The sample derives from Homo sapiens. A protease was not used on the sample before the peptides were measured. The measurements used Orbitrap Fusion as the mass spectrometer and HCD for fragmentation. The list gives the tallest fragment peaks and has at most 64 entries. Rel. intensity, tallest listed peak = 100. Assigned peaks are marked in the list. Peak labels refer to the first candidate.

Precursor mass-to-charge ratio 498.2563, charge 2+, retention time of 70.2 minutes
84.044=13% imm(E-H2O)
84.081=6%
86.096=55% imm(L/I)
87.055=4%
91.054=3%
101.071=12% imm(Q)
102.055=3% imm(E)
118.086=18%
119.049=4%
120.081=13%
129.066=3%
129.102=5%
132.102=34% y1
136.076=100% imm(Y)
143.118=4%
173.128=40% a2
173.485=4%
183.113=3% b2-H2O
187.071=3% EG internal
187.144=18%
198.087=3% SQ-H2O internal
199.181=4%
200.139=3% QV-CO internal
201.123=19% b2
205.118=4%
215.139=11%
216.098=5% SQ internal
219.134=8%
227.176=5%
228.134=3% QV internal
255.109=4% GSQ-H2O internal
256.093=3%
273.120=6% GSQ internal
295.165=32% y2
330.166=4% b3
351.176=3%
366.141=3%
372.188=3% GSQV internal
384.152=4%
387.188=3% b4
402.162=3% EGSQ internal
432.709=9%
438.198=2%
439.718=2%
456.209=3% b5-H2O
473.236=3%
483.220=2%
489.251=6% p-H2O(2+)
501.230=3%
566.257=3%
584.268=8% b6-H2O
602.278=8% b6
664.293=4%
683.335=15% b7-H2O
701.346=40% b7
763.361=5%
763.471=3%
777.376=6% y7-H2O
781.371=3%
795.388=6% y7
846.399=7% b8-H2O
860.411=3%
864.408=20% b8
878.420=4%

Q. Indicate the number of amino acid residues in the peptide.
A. The peptide has 9 residues.

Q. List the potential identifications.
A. SLEGSQVYL, secure, 99%

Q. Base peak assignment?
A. The m/z 136.076 peak is imm(Y), meaning the immonium ion of tyrosine.

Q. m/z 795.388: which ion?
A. That's y7 at m/z 795.388, in other words the last 7 residues (EGSQVYL), charge 1+.

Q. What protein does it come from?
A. Late secretory pathway protein AVL9 homolog (AVL9, Q8NBF6), residues 168 to 176.